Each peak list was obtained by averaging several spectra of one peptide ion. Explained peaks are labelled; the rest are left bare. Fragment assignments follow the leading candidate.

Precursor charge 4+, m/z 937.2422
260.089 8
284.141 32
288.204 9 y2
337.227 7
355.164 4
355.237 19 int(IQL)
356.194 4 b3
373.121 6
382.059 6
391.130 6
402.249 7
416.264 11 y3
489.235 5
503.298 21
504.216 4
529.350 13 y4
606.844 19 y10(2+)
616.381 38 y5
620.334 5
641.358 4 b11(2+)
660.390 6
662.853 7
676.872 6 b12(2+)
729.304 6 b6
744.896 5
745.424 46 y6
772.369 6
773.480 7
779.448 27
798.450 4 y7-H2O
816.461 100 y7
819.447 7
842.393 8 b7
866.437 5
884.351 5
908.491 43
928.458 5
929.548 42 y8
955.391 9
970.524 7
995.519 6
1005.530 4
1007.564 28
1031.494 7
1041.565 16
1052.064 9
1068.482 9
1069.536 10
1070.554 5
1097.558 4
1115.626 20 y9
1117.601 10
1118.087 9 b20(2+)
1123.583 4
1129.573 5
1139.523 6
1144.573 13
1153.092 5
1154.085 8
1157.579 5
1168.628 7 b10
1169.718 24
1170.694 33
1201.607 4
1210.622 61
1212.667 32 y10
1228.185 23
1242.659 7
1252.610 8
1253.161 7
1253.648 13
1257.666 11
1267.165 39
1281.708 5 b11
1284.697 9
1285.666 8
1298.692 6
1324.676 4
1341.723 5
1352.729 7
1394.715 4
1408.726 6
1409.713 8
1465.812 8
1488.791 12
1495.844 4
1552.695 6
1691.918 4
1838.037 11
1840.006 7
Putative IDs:
#1 NLQEEDIKVVLAIAN[Deamidated]DSHLMADLPWIAESIQLR (confidence 0.99)
Modifications: deamidation on N15
Formula: C166H269N43O53S
Calculated monoisotopic mass: 3744.9397 Da
Protein match: Phosphoenolpyruvate carboxylase (ppc, P00864)
Position in protein: 800-832
Protein's organism: Escherichia coli
Order not fixed by the main ion series: N1-Q3, E4-D6, K8-V10, I13-M20, A21-L23, L32-R33

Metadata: Organism of origin: Escherichia coli. Fragmentation: HCD.